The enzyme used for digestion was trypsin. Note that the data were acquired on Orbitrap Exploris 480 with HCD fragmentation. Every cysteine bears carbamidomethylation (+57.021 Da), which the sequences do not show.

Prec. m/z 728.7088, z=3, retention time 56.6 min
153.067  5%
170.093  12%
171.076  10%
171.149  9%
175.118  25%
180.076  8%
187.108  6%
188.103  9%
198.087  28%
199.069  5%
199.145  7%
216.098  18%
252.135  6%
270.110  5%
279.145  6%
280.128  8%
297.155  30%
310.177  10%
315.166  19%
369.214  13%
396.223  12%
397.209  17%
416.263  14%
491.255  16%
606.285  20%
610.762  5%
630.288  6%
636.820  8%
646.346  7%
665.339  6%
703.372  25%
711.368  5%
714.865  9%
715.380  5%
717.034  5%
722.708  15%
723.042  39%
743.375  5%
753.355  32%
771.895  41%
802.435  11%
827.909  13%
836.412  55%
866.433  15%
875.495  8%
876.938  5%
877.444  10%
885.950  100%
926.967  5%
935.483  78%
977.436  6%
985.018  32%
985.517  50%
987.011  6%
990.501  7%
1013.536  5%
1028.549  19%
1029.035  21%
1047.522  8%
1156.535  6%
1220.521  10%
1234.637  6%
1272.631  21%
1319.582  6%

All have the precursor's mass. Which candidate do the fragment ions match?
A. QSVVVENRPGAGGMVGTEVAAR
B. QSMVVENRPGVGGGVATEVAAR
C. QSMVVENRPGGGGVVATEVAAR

QSVVVENRPGAGGMVGTEVAAR, option A. b and y ions matched in the spectrum: 17 for A, 6 for B and 6 for C.

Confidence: very strong, 99%
Peak annotations:
171.15 VV-CO internal
175.12 y1
187.11 SV internal
188.10 a2
198.09 b2-H2O
199.07 b2-NH3
199.15 VV internal
216.10 b2
297.16 b3-H2O
315.17 b3
396.22 b4-H2O
397.21 b4-NH3
416.26 y4
636.82 y14^2
646.35 y6
703.37 y7
714.87 y15^2
722.71 parent-H2O^3
723.04 parent-NH3^3
771.90 y16^2
802.44 y8
827.91 y17-NH3^2
836.41 y17^2
876.94 y18-H2O^2
877.44 y18-NH3^2
885.95 y18^2
926.97 y19-NH3^2
935.48 y19^2
985.02 y20^2
985.52 y20^2 iso1
990.50 y10
1047.52 y11
1272.63 y14